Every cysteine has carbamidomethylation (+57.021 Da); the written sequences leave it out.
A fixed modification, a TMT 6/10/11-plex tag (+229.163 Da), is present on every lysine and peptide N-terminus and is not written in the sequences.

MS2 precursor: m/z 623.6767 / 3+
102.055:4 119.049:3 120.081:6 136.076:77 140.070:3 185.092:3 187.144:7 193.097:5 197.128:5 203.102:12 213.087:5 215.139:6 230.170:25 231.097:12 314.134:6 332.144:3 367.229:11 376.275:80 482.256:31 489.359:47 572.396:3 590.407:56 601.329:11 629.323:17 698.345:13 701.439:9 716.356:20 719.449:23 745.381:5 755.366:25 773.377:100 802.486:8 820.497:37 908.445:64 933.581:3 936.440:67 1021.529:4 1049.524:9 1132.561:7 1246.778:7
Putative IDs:
1. HDFSGYITETLK	confident
PTMs: only the fixed ones; Elemental formula: C80[13C]8H135N17[15N]2O25; Theoretical neutral mass: 1868.0086 Da; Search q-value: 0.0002; From protein: Methylenetetrahydrofolate--tRNA-(uracil-5-)-methyltransferase TrmFO (trmFO, P64234); Measured neutral mass: 1868.008 Da; Residues whose order the peaks leave open: none
Annotated peaks: 102.06 imm E, 120.08 imm F, 136.08 imm Y, 187.14 int(IT-CO), 197.13 int(IT-H2O), 203.10 int(TE-CO), 213.09 int(TE-H2O), 215.14 int(IT), 230.17 intact tag, 231.10 int(TE), 314.13 int(TET-H2O), 332.14 int(TET), 367.23 b1, 376.28 y1, 482.26 b2, 489.36 y2, 572.40 y3-H2O, 590.41 y3, 601.33 a3, 629.32 b3, 698.35 b4-H2O, 701.44 y4-H2O, 716.36 b4, 719.45 y4, 745.38 a5, 755.37 b5-H2O, 773.38 b5, 802.49 y5-H2O, 820.50 y5, 908.45 a6, 933.58 y6, 936.44 b6, 1021.53 a7, 1049.52 b7, 1132.56 b8-H2O

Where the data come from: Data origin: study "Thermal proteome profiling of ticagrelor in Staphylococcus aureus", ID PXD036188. The sample comes from Staphylococcus aureus. Conditions of this sample: tmt mix: ticagrelor doses and temperatures (2D thermal proteome profiling). Enzyme: trypsin. Mass spectrometer: Q Exactive.